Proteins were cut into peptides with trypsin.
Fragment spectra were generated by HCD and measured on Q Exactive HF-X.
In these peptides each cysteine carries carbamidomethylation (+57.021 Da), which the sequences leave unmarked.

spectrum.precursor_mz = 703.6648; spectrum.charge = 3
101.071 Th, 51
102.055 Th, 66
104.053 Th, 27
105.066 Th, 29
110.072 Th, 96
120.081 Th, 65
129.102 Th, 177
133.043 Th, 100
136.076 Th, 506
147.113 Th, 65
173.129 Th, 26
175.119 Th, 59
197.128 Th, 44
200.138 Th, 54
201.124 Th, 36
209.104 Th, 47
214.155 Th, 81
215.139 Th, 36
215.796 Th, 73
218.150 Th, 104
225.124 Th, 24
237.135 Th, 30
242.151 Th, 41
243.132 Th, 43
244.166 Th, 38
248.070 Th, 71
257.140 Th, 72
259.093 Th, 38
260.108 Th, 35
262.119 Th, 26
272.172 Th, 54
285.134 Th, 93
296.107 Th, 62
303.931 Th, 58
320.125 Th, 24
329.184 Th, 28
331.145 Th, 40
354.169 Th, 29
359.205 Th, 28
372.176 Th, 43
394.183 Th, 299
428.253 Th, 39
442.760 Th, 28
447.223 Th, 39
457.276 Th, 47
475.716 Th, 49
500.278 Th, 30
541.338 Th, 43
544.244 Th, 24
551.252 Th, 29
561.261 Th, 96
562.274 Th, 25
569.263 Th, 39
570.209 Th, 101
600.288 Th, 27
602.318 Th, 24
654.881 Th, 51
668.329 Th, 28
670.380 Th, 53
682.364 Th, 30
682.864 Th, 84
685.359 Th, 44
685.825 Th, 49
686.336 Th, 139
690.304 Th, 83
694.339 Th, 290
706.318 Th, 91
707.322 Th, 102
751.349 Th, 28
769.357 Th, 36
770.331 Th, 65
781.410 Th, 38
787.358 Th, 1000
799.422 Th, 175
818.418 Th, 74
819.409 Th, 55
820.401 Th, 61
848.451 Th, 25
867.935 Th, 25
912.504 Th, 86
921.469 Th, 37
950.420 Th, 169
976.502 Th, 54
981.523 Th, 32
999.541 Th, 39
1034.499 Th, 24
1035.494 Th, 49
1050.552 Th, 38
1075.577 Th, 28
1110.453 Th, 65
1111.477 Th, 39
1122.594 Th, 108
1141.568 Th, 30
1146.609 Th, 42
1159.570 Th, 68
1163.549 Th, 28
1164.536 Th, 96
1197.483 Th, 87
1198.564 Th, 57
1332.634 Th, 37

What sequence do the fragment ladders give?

The precursor, m/z 703.6648 with charge state 3+, has neutral mass 2107.973 Da.

y ladder (C-terminus first), start = water + proton (19.018):
y1 147.113: +128.095 = K
y2 218.150: +71.037 = A
y4 447.223: +229.073 = maybe D + N; order not shown
y5 561.261: +114.038 = N
y6 690.304: +129.043 = E
y7 787.358: +97.054 = P
y8 950.420: +163.062 = Y
y9 1110.453: +160.033 = C(+57.02)
y10 1197.483: +87.030 = S
Difference between MH+ and the last y ion: 911.50 = a gap (residues unknown)

Stepping through the b ions from the N-terminus, beginning from a proton (1.007):
b2 200.138: +199.131 = maybe A + K; order not shown
b3 329.184: +129.046 = E
b4 428.253: +99.069 = V
b5 541.338: +113.085 = L/I
b6 670.380: +129.042 = E
b7 799.422: +129.042 = E
b8 912.504: +113.082 = L/I
b9 999.541: +87.037 = S
b10 1159.570: +160.029 = C(+57.02)

Sequence with mass gaps: <199.131>EVLEELSCYPEN<229.073>AK. I and L are not distinguished.

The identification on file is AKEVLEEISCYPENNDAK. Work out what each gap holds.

AK weighs 199.132, for the gap of 199.131.
ND weighs 229.070, for the gap of 229.073.
Whole peptide: calculated 2107.973 Da, measured 2107.973.

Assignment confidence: 0.99
Marked peaks: 102.055 [imm. E] | 129.102 [y1-18] | 133.043 [imm. C(cam)] | 136.076 [imm. Y] | 147.113 [y1] | 200.138 [b2] | 201.124 [y2-17] | 215.139 [LE-28 internal] | 218.150 [y2] | 225.124 [LE-18 internal] | 243.132 [LE internal] | 248.070 [SC internal] | 259.093 [EE internal] | 329.184 [b3] | 354.169 [LEE-18 internal] | 372.176 [LEE internal] | 394.183 [y7^2] | 428.253 [b4] | 447.223 [y4] | 475.716 [y8^2] | 500.278 [b9^2] | 541.338 [b5] | 544.244 [y5-17] | 561.261 [y5] | 670.380 [b6] | 690.304 [y6] | 769.357 [y7-18] | 770.331 [y7-17] | 781.410 [b7-18] | 787.358 [y7] | 799.422 [b7] | 912.504 [b8] | 950.420 [y8] | 981.523 [b9-18] | 999.541 [b9] | 1110.453 [y9] | 1141.568 [b10-18] | 1159.570 [b10] | 1197.483 [y10]